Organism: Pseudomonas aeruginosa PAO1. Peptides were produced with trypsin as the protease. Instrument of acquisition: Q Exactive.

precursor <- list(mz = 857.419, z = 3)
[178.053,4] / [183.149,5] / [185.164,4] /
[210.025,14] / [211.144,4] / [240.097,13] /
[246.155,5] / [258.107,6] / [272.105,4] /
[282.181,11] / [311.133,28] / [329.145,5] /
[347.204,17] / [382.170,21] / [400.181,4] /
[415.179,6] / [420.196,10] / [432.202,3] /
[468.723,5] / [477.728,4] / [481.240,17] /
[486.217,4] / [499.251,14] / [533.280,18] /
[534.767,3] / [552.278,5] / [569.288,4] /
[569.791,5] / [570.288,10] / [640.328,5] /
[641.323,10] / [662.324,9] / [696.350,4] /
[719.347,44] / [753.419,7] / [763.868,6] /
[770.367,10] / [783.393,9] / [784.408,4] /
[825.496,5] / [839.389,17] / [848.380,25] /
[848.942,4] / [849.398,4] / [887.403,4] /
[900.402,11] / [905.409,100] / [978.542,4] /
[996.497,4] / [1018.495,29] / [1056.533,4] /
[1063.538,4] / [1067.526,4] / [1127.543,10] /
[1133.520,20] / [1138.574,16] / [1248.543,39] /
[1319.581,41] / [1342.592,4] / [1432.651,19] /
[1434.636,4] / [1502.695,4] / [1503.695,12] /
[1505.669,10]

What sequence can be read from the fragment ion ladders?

Neutral precursor mass: 2569.235 Da, from m/z 857.419 at charge 3+.

The y series is read from the C-terminus and starts from water plus a proton (19.018):
y2 246.155: +227.137 = a gap consistent with A + R, or L/I + N, or Q + V
y3 347.204: +101.049 = T
y4 533.280: +186.076 = W
y5 662.324: +129.044 = E
y6 719.347: +57.023 = G
y7 848.380: +129.033 = E
y8 905.409: +57.029 = G
y9 1018.495: +113.086 = L/I
y10 1133.520: +115.025 = D
y11 1248.543: +115.023 = D
y12 1319.581: +71.038 = A
y13 1432.651: +113.070 = L/I
y14 1503.695: +71.044 = A
Last y ion to MH+: 1066.55 = a stretch of undetermined residues

b ions: N-terminus first, starting mass one proton (1.007):
b2 258.107: +257.100 = a gap consistent with A + W, or C(+57.02) + P, or E + Q
b3 329.145: +71.038 = A
b4 400.181: +71.036 = A
b5 499.251: +99.070 = V
b6 570.288: +71.037 = A
b7 641.323: +71.035 = A
b8 770.367: +129.044 = E
b ion 1067.526: +297.159 = a stretch of undetermined residues
b ion 1138.574: +71.048 = A

Reading, N- to C-terminus: [257.100 Da]AAVAAE[297.159 Da]ALADDLGEGEWT[227.137 Da] (unresolved stretches are given as masses). L = Leu or Ile.

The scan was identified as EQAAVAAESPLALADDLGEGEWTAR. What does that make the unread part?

257.100 Da is EQ, whose residues add up to 257.101.
297.159 Da is SPL, whose residues add up to 297.169.
227.137 Da is AR, whose residues add up to 227.138.
Whole peptide: calculated 2569.230 Da, measured 2569.235.

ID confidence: 99%
Fragment matches: 183.149 (int. PL-CO); 211.144 (int. PL); 240.097 (b2-H2O); 246.155 (y2); 258.107 (b2); 282.181 (int. PLA); 311.133 (b3-H2O); 329.145 (b3); 347.204 (y3); 382.170 (b4-H2O); 400.181 (b4); 415.179 (int. LADD); 481.240 (b5-H2O); 499.251 (b5); 533.280 (y4); 552.278 (b6-H2O); 570.288 (b6); 641.323 (b7); 662.324 (y5); 719.347 (y6); 770.367 (b8); 839.389 (b9-H2O); 848.380 (y7); 887.403 (y8-H2O); 905.409 (y8); 1018.495 (y9); 1067.526 (b11); 1133.520 (y10); 1138.574 (b12); 1248.543 (y11); 1319.581 (y12); 1432.651 (y13); 1503.695 (y14)